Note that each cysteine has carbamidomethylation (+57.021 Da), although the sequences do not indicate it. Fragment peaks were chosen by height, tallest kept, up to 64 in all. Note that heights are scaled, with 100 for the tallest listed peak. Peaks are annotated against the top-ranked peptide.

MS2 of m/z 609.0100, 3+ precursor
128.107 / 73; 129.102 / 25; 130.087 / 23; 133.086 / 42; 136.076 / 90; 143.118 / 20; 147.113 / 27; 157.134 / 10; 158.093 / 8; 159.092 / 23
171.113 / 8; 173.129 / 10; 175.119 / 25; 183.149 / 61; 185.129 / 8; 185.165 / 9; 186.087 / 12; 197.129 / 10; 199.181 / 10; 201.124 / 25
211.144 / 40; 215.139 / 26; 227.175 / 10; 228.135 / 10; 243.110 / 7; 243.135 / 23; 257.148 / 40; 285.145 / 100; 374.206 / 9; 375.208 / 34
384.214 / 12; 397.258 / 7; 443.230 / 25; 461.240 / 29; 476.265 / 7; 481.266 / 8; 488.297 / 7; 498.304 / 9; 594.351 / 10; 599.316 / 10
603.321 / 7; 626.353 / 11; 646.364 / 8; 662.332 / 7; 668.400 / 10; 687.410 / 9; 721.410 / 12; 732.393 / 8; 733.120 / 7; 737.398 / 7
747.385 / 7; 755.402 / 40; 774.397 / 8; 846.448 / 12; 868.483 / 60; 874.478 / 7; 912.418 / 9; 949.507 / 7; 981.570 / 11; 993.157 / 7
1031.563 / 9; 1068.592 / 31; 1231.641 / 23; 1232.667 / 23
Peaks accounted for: 147.113 y1, 397.258 y3, 498.304 y4, 626.353 y5, 755.402 y6, 868.483 y7, 981.570 y8, 1068.592 y9, 721.410 y12++, 285.145 b2, 384.214 b3, 481.266 b4, 594.351 b5, 129.102 y1-H2O, 130.087 y1-NH3, 737.398 y6-H2O, 774.397 b13-H2O++, 128.107 a1, 257.148 a2, 603.321 precursor-NH3+++, 173.129 int(SL-CO), 183.149 int(PL-CO), 197.129 int(VP), 199.181 int(LL-CO), 201.124 int(SL), 211.144 int(PL), 215.139 int(LE-CO), 227.175 int(LL), 243.135 int(LE), 374.206 int(PLY), 461.240 int(PLYS), 687.410 int(PLYSLL), 136.076 imm Y
Putative peptide: (ac)-IEVPLYSLLEQTHLK
Chance of being right: 99%
Other possibilities: none found
Chemical formula: C85H137N19O25 | Calculated mass: 1824.0033 Da | Precursor mass error: +2.7 ppm | Explained intensity: 68% | Bonds covered: 12 of 14 | Protein: Heat shock protein 105 kDa (HSPH1, Q92598) | Neutral mass: 1824.008 Da | Order taken from the database: I1-E2, H13-L14

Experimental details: Taxonomy: Homo sapiens. The sample: strain: OVISE; material: cultured cells; genotype: ARID1A mutant with tet-inducible wild-type ARID1A; treatment: vehicle (DMSO); time: 96 h; medium: RPMI 1640 with 10% fetal calf serum. Protease used: trypsin. Peptides were fragmented with HCD.